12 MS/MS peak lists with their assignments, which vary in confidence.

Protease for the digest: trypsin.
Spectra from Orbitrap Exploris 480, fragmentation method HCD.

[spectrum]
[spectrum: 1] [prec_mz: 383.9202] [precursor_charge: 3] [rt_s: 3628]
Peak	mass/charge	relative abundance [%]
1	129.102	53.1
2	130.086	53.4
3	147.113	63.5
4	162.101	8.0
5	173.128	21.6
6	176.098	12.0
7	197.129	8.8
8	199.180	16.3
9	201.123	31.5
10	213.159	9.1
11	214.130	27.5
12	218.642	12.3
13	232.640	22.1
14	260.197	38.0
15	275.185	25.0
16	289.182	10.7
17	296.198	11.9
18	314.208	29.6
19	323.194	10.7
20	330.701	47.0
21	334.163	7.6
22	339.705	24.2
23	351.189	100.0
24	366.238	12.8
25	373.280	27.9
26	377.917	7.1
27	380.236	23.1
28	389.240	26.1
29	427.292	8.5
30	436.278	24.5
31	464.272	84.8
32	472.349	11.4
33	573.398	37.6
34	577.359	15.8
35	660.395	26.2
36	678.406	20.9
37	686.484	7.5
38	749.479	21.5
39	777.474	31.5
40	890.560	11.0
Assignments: {"y1+": 147.113, "y2+": 260.197, "y3+": 373.280, "y4+": 472.349, "y5+": 573.398, "y6+": 686.484, "b2+": 214.130, "b3+": 351.189, "b3++": 176.098, "b4+": 464.272, "b4++": 232.640, "b5+": 577.359, "b5++": 289.182, "b6+": 678.406, "b6++": 339.705, "b7+": 777.474, "b7++": 389.240, "b8+": 890.560, "y1-H2O+": 129.102, "y1-NH3+": 130.086, "b3-NH3+": 334.163, "b6-H2O+": 660.395, "b6-H2O++": 330.701, "b7-H2O++": 380.236, "a3+": 323.194, "a4+": 436.278, "a7+": 749.479, "p-H2O+++": 377.917, "int. TV-CO": 173.128, "int. TV": 201.123, "int. VL": 213.159, "int. LTV-H2O": 296.198, "int. LTV": 314.208, "int. LLTV": 427.292}
Candidate sequences: {"GRHLLTVLLK": "near certain"}
Formula: C53H96N16O12 | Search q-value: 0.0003 | Observed mass: 1148.739 Da | Peptide ends: one end was not made by the enzyme

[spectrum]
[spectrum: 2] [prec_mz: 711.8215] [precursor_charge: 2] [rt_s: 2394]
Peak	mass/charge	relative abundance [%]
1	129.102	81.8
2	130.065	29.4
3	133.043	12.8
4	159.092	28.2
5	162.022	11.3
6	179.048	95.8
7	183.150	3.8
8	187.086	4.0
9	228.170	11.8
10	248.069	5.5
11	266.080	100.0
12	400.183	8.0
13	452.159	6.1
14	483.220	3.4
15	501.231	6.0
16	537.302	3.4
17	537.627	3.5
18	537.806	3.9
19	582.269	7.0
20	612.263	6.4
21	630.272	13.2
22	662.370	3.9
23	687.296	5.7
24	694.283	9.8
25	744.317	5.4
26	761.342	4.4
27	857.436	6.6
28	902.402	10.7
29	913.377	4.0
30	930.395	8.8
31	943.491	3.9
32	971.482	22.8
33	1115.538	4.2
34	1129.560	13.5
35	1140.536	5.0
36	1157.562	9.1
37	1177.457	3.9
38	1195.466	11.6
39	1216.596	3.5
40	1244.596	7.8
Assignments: {"y1+": 179.048, "y2+": 266.080, "y3+": 452.159, "y11+": 1195.466, "b2+": 228.170, "b8+": 857.436, "b10+": 971.482, "b11+": 1157.562, "b12+": 1244.596, "y2-H2O+": 248.069, "y11-H2O+": 1177.457, "b11-NH3+": 1140.536, "a11+": 1129.560, "a12+": 1216.596, "int. PTSN": 400.183, "int. PTSNT": 501.231, "int. PTSNTE": 630.272, "immonium C(cam)": 133.043, "immonium W": 159.092}
Candidate sequences: {"KVPTSNTEGGWSC(+57.02)": "very likely"}
Formula: C59H91N17O22S | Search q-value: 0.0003 | Observed mass: 1421.628 Da | Peptide ends: one end was not made by the enzyme

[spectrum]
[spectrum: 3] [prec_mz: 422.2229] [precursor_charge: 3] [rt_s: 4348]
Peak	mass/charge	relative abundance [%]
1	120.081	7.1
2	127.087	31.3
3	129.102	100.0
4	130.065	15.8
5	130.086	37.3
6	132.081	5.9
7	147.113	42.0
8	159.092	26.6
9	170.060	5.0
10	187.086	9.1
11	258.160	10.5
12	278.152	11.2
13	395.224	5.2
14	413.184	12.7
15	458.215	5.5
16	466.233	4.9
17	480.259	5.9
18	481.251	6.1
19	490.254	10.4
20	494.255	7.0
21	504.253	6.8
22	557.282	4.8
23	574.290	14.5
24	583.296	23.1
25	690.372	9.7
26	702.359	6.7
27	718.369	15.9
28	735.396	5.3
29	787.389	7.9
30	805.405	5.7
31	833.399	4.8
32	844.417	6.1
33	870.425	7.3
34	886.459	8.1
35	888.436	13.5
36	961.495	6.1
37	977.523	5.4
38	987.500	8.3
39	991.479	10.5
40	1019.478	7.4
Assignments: {"y1+": 147.113, "y2+": 278.152, "y4+": 466.233, "y8++": 490.254, "y9++": 583.296, "b7+": 886.459, "b8+": 987.500, "b8++": 494.255, "y1-H2O+": 129.102, "y1-NH3+": 130.086, "y8-H2O+": 961.495, "y8-H2O++": 481.251, "y9-H2O++": 574.290, "a2+": 258.160, "immonium F": 120.081, "immonium W": 159.092}
Candidate sequences: {"VWD(-18.01)RFLSTMK": "toss-up", "VWDRFLS(-18.01)TMK": "long shot", "VWDRFLST(-18.01)MK": "long shot"}
The peaks do not settle the modification site.
Observed mass: 1263.647 Da

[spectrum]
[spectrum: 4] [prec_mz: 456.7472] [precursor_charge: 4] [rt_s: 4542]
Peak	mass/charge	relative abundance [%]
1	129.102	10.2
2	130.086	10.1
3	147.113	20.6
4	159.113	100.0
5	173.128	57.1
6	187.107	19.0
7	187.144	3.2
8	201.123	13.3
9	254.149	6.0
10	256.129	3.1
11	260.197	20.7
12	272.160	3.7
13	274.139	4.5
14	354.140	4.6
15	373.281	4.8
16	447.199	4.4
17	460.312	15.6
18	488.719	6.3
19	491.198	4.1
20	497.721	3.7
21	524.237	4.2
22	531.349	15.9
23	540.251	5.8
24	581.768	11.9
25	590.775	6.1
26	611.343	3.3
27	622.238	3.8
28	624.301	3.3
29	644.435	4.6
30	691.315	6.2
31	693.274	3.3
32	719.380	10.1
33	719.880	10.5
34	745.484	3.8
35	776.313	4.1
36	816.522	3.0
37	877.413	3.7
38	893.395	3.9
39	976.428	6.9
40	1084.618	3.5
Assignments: {"y1+": 147.113, "y2+": 260.197, "y3+": 373.281, "y3++": 187.144, "y4+": 460.312, "y5+": 531.349, "y6+": 644.435, "y7+": 745.484, "y8+": 816.522, "y10+": 1084.618, "y11++": 611.343, "y13++": 719.380, "b2+": 187.107, "b3+": 274.139, "b8+": 877.413, "b10++": 540.251, "b11++": 590.775, "y1-H2O+": 129.102, "y1-NH3+": 130.086, "b3-H2O+": 256.129, "b11-H2O++": 581.768, "a2+": 159.113, "int. SL-CO": 173.128, "int. SL": 201.123, "int. LAS-H2O": 254.149, "int. LAS": 272.160, "int. SEH": 354.140, "int. SEHH": 491.198, "y13++ 13C": 719.880}
Candidate sequences: {"SVSLSEHHMATLASIIK": "near certain"}
Formula: C79H134N22O25S | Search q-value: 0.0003 | Observed mass: 1822.960 Da | Peptide ends: one end was not made by the enzyme

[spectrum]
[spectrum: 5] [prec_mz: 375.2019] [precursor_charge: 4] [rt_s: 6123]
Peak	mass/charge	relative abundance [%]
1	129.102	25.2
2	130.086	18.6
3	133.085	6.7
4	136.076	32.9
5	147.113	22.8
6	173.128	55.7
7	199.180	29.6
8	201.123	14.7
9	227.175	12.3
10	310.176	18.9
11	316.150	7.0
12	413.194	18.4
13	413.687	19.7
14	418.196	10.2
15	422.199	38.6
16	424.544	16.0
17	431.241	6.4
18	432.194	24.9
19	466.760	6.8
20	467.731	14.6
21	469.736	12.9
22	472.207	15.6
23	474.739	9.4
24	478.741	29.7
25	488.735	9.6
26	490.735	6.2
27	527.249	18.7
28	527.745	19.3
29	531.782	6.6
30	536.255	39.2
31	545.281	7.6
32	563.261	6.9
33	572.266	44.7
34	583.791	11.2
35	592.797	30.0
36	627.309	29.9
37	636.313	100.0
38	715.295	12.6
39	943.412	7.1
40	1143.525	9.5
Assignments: {"y1+": 147.113, "y2+": 310.176, "y7++": 422.199, "y8++": 478.741, "y9++": 536.255, "y10++": 592.797, "y11++": 636.313, "b2+": 227.175, "y1-H2O+": 129.102, "y1-NH3+": 130.086, "y7-H2O++": 413.194, "y7-NH3++": 413.687, "y8-H2O++": 469.736, "y9-H2O++": 527.249, "y9-NH3++": 527.745, "y10-H2O++": 583.791, "y11-H2O++": 627.309, "a2+": 199.180, "int. IS-CO": 173.128, "int. IS": 201.123, "int. SLD": 316.150, "immonium Y": 136.076}
Candidate sequences: {"IISLDLPVAEVYK + a calcium ion in place of two protons (+37.947 Da) (site open)": "very likely"}
Observed mass: 1496.778 Da

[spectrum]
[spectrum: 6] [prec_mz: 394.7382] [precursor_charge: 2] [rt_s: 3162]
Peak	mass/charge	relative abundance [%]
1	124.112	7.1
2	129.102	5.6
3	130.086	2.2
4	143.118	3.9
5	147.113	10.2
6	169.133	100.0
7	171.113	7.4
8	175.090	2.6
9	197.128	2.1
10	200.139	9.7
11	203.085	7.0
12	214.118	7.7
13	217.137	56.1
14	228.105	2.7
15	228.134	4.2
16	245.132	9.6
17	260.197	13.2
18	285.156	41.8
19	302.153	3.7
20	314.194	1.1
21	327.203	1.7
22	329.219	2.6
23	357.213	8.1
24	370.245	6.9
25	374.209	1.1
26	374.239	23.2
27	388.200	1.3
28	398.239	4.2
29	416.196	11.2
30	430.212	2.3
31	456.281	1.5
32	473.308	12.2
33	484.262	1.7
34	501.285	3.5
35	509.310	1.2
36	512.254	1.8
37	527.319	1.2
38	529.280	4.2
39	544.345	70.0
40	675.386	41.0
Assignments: {"y1+": 147.113, "y2+": 260.197, "y3+": 374.239, "y4+": 473.308, "y5+": 544.345, "y6+": 675.386, "b2+": 245.132, "b5+": 529.280, "y1-H2O+": 129.102, "y1-NH3+": 130.086, "y3-NH3+": 357.213, "y4-NH3+": 456.281, "y5-NH3+": 527.319, "b5-NH3+": 512.254, "a2+": 217.137, "a5+": 501.285, "int. AV-CO": 143.118, "int. AV": 171.113, "int. MA-CO": 175.090, "int. NI-CO": 200.139, "int. MA": 203.085, "int. VN": 214.118, "int. NI": 228.134, "int. AVN": 285.156, "int. MAV": 302.153, "int. VNI": 327.203, "int. AVNI": 398.239, "int. MAVN": 416.196}
Candidate sequences: {"LMAVNIK": "near certain"}
Formula: C35H65N9O9S | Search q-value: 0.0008 | Observed mass: 787.462 Da | Peptide ends: one end was not made by the enzyme

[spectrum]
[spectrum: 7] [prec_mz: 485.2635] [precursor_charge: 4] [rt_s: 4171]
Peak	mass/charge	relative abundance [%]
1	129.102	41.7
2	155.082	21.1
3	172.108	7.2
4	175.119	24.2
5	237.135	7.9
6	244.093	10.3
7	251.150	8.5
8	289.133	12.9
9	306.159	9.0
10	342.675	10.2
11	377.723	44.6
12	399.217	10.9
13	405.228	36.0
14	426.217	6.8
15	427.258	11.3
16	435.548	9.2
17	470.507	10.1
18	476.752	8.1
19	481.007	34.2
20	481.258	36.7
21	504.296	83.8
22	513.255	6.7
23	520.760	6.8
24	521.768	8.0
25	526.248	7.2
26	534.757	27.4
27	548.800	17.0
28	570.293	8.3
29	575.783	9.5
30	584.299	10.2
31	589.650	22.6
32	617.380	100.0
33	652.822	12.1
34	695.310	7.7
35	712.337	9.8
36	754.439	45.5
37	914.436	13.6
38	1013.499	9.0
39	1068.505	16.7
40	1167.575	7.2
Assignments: {"y1+": 175.119, "y2+": 306.159, "y3+": 405.228, "y4+": 504.296, "y5+": 617.380, "y6+": 754.439, "y6++": 377.723, "y7++": 427.258, "y9++": 548.800, "y15+++": 589.650, "b1+": 172.108, "y2-NH3+": 289.133, "b6-NH3+": 712.337, "b9-NH3+": 1068.505, "b9-NH3++": 534.757, "b10-NH3+": 1167.575, "b11-NH3++": 652.822, "p-NH3++++": 481.007, "int. VH": 237.135, "int. NE": 244.093, "int. HL": 251.150, "p-NH3++++ 13C": 481.258}
Candidate sequences: {"(+43.01)-KNERSALNEVHLVVMR": "likely"}
Observed mass: 1937.025 Da

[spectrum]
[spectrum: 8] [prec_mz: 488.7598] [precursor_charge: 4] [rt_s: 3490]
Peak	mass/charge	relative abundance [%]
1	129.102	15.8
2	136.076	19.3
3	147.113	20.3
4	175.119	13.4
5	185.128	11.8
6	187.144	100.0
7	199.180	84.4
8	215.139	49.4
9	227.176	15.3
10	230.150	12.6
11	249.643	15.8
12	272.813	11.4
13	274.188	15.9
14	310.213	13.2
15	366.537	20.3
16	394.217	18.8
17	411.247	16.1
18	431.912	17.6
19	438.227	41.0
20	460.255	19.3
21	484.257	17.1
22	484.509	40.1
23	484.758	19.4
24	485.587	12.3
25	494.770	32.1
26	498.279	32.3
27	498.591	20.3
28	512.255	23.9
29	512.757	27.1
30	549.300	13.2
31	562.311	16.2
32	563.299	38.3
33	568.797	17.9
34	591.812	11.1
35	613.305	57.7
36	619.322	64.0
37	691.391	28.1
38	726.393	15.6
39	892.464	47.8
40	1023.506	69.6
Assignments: {"y1+": 175.119, "y2+": 274.188, "y3+": 411.247, "y4+": 498.279, "y4++": 249.643, "y5+": 613.305, "y6+": 726.393, "b6++": 438.227, "b7++": 494.770, "b8++": 563.299, "b11+++": 485.587, "y3-NH3+": 394.217, "p-H2O++++": 484.257, "p-NH3++++": 484.509, "immonium Y": 136.076, "p-NH3++++ 13C": 484.758}
Candidate sequences: {"(+43.01)-YRQLRDLHTLDSHVR": "likely"}
Observed mass: 1951.010 Da

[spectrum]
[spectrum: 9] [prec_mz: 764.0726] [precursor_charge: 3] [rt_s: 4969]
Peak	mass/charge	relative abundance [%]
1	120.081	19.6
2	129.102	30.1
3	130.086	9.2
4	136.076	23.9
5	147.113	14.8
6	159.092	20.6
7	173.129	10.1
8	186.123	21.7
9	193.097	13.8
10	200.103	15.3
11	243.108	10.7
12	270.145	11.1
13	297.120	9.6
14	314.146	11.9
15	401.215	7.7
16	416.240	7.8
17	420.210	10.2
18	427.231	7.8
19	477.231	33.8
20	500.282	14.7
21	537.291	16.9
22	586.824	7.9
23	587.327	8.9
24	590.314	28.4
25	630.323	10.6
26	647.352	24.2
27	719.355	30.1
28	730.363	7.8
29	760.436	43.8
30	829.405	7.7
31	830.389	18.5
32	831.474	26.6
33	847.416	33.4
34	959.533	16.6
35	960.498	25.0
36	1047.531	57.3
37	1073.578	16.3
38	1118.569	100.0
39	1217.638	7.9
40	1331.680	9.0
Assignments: {"y1+": 147.113, "y4+": 420.210, "y5+": 477.231, "y6+": 590.314, "y7+": 719.355, "y8+": 847.416, "y9+": 960.498, "y10+": 1047.531, "y11+": 1118.569, "y12+": 1217.638, "y13+": 1331.680, "b3+": 401.215, "b4+": 500.282, "b5+": 647.352, "b6+": 760.436, "b7+": 831.474, "b7++": 416.240, "b8+": 959.533, "b9+": 1073.578, "b9++": 537.291, "b10++": 586.824, "y1-H2O+": 129.102, "y1-NH3+": 130.086, "y8-H2O+": 829.405, "y8-NH3+": 830.389, "b2-NH3+": 270.145, "b5-NH3+": 630.323, "int. AQ": 200.103, "int. QN": 243.108, "int. AQN": 314.146, "int. IAQN": 427.231, "immonium F": 120.081, "b10++ 13C": 587.327}
Candidate sequences: {"(+57.02)-TKNVFIAQNVASLQELGGSEK": "likely"}
Observed mass: 2289.196 Da

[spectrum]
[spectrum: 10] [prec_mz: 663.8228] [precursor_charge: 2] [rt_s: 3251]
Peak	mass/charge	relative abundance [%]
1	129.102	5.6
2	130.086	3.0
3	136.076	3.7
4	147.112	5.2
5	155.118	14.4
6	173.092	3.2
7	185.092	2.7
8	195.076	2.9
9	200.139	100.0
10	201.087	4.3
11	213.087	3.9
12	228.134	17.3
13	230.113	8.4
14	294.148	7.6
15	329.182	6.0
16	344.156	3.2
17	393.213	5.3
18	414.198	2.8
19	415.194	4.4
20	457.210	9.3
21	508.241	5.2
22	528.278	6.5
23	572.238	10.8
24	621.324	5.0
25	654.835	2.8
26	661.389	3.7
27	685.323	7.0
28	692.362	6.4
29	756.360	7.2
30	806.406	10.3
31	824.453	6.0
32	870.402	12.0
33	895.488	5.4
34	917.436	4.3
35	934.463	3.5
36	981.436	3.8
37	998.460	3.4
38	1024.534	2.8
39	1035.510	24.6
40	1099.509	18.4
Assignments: {"y1+": 147.112, "y2+": 294.148, "y3+": 457.210, "y4+": 572.238, "y5+": 685.323, "y6+": 756.360, "y7+": 870.402, "y8+": 998.460, "y9+": 1099.509, "b2+": 228.134, "b3+": 329.182, "y1-H2O+": 129.102, "y1-NH3+": 130.086, "y3-CH4SO+": 393.213, "y4-CH4SO+": 508.241, "y5-CH4SO+": 621.324, "y6-CH4SO+": 692.362, "y7-CH4SO+": 806.406, "y8-CH4SO+": 934.463, "y8-NH3+": 981.436, "y9-CH4SO+": 1035.510, "a2+": 200.139, "int. TQ": 230.113, "int. TQN": 344.156, "int. NALD": 414.198, "int. TQNA": 415.194, "immonium Y": 136.076}
Candidate sequences: {"(+57.02)-GITQNALDYM(+15.99)K": "likely"}
Observed mass: 1325.631 Da

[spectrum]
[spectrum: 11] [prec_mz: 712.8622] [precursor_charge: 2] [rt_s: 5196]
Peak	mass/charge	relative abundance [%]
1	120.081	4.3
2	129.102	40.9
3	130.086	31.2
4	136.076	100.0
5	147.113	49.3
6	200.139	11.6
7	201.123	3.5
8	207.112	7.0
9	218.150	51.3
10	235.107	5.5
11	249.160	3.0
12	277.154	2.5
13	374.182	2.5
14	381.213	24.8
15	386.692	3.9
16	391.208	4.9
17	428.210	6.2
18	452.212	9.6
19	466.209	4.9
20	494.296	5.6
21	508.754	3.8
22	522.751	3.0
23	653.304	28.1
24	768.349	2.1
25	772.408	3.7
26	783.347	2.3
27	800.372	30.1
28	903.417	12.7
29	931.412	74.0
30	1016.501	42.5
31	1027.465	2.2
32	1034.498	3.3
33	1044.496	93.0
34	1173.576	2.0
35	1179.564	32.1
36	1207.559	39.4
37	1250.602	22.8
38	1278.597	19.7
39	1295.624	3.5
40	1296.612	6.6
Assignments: {"y1+": 147.113, "y2+": 218.150, "y3+": 381.213, "y4+": 494.296, "y6+": 772.408, "y8+": 1034.498, "b2+": 235.107, "b3+": 391.208, "b5+": 653.304, "b6+": 800.372, "b7+": 931.412, "b7++": 466.209, "b8+": 1044.496, "b8++": 522.751, "b9+": 1207.559, "b10+": 1278.597, "y1-H2O+": 129.102, "y1-NH3+": 130.086, "y2-H2O+": 200.139, "y2-NH3+": 201.123, "y8-H2O++": 508.754, "y9-NH3+": 1173.576, "b3-NH3+": 374.182, "b6-NH3+": 783.347, "b8-NH3+": 1027.465, "a2+": 207.112, "a7+": 903.417, "a8+": 1016.501, "a9+": 1179.564, "a10+": 1250.602, "int. LY-CO": 249.160, "int. LY": 277.154, "immonium F": 120.081, "immonium Y": 136.076}
Candidate sequences: {"YARFDFMLYAK": "very likely"}
Formula: C69H97N15O16S | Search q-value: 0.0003 | Observed mass: 1423.710 Da

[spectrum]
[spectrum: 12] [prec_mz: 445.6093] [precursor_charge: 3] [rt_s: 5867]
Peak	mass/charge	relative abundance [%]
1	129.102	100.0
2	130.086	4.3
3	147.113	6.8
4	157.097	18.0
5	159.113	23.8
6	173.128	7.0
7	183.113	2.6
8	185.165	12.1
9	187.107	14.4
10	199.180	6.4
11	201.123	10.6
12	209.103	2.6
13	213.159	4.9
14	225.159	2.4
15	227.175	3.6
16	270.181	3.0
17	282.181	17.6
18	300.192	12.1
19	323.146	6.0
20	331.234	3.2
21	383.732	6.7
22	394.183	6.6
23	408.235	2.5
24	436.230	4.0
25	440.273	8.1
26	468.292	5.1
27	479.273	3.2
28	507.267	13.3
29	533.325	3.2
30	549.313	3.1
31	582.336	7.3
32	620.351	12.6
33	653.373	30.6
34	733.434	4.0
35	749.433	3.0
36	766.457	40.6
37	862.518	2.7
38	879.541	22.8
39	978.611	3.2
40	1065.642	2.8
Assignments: {"y1+": 147.113, "y3+": 331.234, "y4+": 468.292, "y5+": 582.336, "y6+": 653.373, "y7+": 766.457, "y7++": 383.732, "y8+": 879.541, "y8++": 440.273, "y9+": 978.611, "y10+": 1065.642, "y10++": 533.325, "b2+": 157.097, "b3+": 270.181, "y1-NH3+": 130.086, "y7-NH3+": 749.433, "y8-NH3+": 862.518, "a2+": 129.102, "int. SV-CO": 159.113, "int. LS-CO": 173.128, "int. LS-H2O": 183.113, "int. VL-CO": 185.165, "int. SV": 187.107, "int. IL-CO": 199.180, "int. LS": 201.123, "int. HA": 209.103, "int. VL": 213.159, "int. IL": 227.175, "int. VLS-H2O": 282.181, "int. VLS": 300.192, "int. ANH": 323.146, "int. ANHA": 394.183, "int. LANH": 436.230}
Candidate sequences: {"GVLSVILANHAIK": "near certain"}
Formula: C61H107N17O16 | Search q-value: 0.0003 | Observed mass: 1333.806 Da | Peptide ends: one end was not made by the enzyme